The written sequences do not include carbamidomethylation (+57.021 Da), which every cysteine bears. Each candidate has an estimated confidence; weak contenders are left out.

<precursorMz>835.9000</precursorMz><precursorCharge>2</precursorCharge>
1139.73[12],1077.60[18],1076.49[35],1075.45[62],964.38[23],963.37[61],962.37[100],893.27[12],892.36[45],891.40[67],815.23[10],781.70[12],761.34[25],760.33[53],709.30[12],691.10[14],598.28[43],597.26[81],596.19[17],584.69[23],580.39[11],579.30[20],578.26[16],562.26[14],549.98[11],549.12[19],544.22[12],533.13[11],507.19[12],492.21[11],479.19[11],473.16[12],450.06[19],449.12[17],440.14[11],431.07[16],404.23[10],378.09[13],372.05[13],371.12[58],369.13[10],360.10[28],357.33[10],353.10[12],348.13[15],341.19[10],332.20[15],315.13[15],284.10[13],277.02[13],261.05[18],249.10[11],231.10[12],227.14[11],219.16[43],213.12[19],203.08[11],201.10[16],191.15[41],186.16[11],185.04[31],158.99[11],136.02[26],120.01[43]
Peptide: AFETFLAMYPEWR[Label:13C(6)15N(4)] - 99%
Elemental formula: C74[13C]6H109N13[15N]4O20S
Precursor mass error: +1.0 ppm
Intensity explained: 62%
Bond coverage: 10 of 12
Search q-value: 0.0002
Protein match: Trehalose-phosphatase (TPS2, P31688)
Protein positions: 360-372
Neutral mass: 1669.785 Da
Labelled peaks: 120.01 = imm. F, 136.02 = imm. Y, 158.99 = imm. W, 185.04 = y1+, 191.15 = a2+, 201.10 = b2-H2O+, 219.16 = b2+, 348.13 = b3+, 353.10 = y2-H2O+, 371.12 = y2+, 372.05 = y2+ M+1, 431.07 = b4-H2O+, 449.12 = b4+, 578.26 = b5-H2O+, 596.19 = b5+, 597.26 = y4+, 709.30 = b6+, 760.33 = y5+, 761.34 = y5+ M+1, 891.40 = y6+, 892.36 = y6+ M+1, 962.37 = y7+, 963.37 = y7+ M+1, 1075.45 = y8+, 1076.49 = y8+ M+1

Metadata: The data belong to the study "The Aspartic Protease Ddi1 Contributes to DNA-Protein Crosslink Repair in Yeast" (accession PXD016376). Organism(s): Saccharomyces cerevisiae. Experimental condition: material: chromatin fraction. Digest: trypsin. Recorded with HCD fragmentation (instrument: Orbitrap Fusion). Fragments were measured at unit resolution, so match them within 0.5 m/z.